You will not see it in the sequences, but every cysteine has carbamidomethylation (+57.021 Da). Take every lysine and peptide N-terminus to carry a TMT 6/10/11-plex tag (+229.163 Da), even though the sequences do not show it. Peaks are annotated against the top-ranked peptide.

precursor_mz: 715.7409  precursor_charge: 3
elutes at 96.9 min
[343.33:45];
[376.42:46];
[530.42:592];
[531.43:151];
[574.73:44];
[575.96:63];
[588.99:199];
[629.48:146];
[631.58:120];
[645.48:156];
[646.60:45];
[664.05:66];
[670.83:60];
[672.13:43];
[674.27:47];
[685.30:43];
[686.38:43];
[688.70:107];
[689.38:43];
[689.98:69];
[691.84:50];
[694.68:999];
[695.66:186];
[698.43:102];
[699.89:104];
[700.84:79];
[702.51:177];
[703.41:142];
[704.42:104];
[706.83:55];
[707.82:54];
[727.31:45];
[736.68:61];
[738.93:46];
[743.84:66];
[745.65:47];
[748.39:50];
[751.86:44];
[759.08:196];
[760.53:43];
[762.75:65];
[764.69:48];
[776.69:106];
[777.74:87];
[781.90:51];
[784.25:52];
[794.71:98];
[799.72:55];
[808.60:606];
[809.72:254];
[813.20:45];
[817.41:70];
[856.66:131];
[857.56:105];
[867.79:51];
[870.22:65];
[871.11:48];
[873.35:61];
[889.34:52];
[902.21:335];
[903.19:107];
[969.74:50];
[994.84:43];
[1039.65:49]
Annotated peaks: 376.42 = y1; 530.42 = y3; 629.48 = y4; 856.66 = y6; 969.74 = y7; 736.68 = y11^2; 902.21 = y14^2; 343.33 = b1; 1039.65 = b7; 588.99 = b8^2; 645.48 = b9^2; 702.51 = b10^2; 759.08 = b11^2; 808.60 = b12^2; 531.43 = y3 iso1
Call: IPSM[Oxidation]PMHHINLVPGK
Confidence in the match: 85%
Close rivals: IPSMPM[Oxidation]HHINLVPGK 15%
PTMs: oxidation on M4; Chemical formula: C91[13C]8H163N23[15N]2O23S2; Calculated monoisotopic mass: 2144.2004 Da; Precursor error: +0.2 ppm; Explained intensity: 40%; Bonds covered: 9 of 14; Protein: Amphoterin-induced protein 2 (AMIGO2, Q86SJ2); Residues: 204-218; Species: Homo sapiens; Neutral mass: 2144.201 Da

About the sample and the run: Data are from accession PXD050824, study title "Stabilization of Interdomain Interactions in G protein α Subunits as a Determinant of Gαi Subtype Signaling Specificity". Organism(s): Homo sapiens. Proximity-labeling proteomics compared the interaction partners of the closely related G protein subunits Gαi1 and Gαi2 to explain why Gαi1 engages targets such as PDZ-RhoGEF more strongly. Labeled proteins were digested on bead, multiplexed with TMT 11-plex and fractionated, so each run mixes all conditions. Digestion of the proteins employed trypsin. MS/MS on Orbitrap Fusion, fragmentation by CID. Low-resolution MS/MS; allow 0.5 m/z on fragment masses.